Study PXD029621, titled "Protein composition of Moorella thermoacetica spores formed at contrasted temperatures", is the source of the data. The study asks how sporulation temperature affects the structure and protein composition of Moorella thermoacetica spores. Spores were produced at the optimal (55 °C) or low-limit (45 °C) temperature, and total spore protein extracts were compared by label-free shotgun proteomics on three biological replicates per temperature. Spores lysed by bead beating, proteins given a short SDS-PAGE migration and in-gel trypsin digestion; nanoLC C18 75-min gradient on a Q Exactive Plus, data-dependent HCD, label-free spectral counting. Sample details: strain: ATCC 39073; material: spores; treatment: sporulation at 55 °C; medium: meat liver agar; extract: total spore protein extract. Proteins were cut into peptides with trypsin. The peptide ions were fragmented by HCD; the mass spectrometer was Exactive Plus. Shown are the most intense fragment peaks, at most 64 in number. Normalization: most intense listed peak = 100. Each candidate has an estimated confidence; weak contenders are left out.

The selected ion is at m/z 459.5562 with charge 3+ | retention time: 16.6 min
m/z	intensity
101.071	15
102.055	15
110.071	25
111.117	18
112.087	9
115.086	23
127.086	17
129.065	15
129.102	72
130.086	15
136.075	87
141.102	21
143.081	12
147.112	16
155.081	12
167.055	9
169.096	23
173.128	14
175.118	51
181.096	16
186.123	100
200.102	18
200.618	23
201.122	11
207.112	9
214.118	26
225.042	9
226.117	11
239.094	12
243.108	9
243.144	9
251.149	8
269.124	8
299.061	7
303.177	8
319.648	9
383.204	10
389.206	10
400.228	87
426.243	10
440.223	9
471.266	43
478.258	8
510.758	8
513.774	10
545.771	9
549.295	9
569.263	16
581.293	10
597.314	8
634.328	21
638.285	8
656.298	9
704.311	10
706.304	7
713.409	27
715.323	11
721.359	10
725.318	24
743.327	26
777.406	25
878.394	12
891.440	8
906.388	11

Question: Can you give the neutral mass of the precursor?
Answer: 1375.647 Da = 3 × (m/z − 1.00728).

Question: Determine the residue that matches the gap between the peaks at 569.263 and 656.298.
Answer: Difference 87.035, in line with serine (S) (residue mass 87.032).

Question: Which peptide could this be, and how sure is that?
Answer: RPGEESSYAPQR, confident, 99%

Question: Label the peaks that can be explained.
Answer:
101.071  Imm-Q
102.055  Imm-E
112.087  Imm-R-17
136.075  Imm-Y
175.118  y1
200.618  y3^2
201.122  y3^2 iso1
303.177  y2
319.648  b6-18^2
383.204  y3-17
400.228  y3
440.223  b4
471.266  y4
569.263  b5
634.328  y5
638.285  b6-18
656.298  b6
721.359  y6
725.318  b7-18
743.327  b7
878.394  a8
906.388  b8

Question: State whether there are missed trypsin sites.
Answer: None.

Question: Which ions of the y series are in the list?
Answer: y1, y2, y3, y4, y5 and y6.